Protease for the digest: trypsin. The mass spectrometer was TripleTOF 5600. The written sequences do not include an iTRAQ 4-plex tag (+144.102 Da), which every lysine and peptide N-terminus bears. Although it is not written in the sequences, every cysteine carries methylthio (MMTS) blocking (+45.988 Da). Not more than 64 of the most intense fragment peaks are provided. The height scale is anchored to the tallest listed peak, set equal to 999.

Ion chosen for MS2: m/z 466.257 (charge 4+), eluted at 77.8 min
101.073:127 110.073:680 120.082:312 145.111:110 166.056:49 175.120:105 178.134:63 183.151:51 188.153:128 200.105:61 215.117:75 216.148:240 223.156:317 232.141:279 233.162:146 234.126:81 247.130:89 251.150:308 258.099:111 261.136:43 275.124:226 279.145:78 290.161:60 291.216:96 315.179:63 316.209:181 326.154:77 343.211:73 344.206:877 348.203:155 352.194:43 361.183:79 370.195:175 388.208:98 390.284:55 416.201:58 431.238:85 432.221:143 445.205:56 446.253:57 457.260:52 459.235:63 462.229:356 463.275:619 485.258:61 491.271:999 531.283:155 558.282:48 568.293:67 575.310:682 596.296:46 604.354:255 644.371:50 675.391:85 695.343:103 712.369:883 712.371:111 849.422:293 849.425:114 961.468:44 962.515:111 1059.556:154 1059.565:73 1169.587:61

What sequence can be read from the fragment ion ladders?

For precursor m/z 466.257 and charge 4+: neutral mass 1860.999 Da.

In the y series, reading runs from the C-terminus and begins at water plus a proton (19.018):
y1 175.120: +156.102 = R
y2 232.141: +57.021 = G
y3 361.183: +129.042 = E
y4 462.229: +101.046 = T
y5 575.310: +113.081 = L/I
y6 712.371: +137.061 = H
y7 849.425: +137.054 = H
y8 962.515: +113.090 = L/I
y9 1059.565: +97.050 = P
Mass difference, last y ion to MH+: 802.44 = a gap that this step does not resolve

From the N-terminus, the b series, with one proton (1.007) as its origin:
b1 216.148: +215.141 = A with the terminal +144.10
b2 344.206: +128.058 = Q
b3 491.271: +147.065 = F
b4 604.354: +113.083 = L/I
b5 675.391: +71.037 = A

b 675.391 plus y 1059.565 differs from the neutral mass plus two protons by 128.06 = Q

Answer: the peptide is AQFIAQPLHHITEGR, with calculated mass 1861.008 Da. Telling L from I takes more than these masses.

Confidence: 99%
Peak identities: 110.073 -> immonium H; 120.082 -> immonium F; 175.120 -> y1; 188.153 -> a1; 215.117 -> y2-NH3; 216.148 -> b1; 223.156 -> int. LH-CO; 232.141 -> y2; 247.130 -> int. HH-CO; 251.150 -> int. LH; 275.124 -> int. HH; 316.209 -> a2; 344.206 -> b2; 348.203 -> int. PLH; 352.194 -> int. HIT; 361.183 -> y3; 388.208 -> int. LHH; 445.205 -> y4-NH3; 462.229 -> y4; 463.275 -> a3; 485.258 -> int. PLHH; 491.271 -> b3; 558.282 -> y5-NH3; 575.310 -> y5; 604.354 -> b4; 675.391 -> b5; 695.343 -> y6-NH3; 712.371 -> y6; 849.425 -> y7; 962.515 -> y8; 1059.565 -> y9